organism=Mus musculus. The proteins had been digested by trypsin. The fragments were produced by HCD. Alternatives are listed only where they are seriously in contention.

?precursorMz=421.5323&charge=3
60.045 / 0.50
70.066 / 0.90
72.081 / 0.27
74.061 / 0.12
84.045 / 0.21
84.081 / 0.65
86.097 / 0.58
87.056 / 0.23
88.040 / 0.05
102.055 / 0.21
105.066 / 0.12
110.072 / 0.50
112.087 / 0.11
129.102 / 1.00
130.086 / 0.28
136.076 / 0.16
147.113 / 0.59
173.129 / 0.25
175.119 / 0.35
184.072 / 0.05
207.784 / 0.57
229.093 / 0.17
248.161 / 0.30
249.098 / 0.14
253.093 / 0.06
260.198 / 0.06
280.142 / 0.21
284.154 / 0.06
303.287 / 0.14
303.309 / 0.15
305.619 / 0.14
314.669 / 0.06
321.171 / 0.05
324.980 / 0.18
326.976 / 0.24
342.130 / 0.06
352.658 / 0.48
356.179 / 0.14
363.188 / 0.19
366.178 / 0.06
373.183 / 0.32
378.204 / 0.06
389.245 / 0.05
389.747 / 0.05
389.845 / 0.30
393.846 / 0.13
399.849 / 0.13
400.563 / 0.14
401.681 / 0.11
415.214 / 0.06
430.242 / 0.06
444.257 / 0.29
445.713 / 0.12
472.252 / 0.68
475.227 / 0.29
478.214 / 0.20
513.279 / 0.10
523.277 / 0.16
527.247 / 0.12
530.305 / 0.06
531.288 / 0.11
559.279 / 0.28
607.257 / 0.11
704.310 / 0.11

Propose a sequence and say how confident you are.
RESVSPEDSEK, confident

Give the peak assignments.
m/z 60.045: Imm-S
m/z 70.066: Imm-P
m/z 72.081: Imm-V
m/z 74.061: y1(2+)
m/z 84.045: Imm-E-H2O
m/z 84.081: Imm-K-NH3
m/z 88.040: Imm-D
m/z 102.055: Imm-E
m/z 112.087: Imm-R-NH3
m/z 129.102: y1-H2O
m/z 130.086: y1-NH3
m/z 147.113: y1
m/z 280.142: b5(2+)
m/z 342.130: internal-PED
m/z 352.658: y6(2+)
m/z 363.188: y3
m/z 373.183: b3
m/z 444.257: a4
m/z 445.713: y8(2+)
m/z 472.252: b4
m/z 478.214: y4
m/z 531.288: a5
m/z 559.279: b5
m/z 607.257: y5
m/z 704.310: y6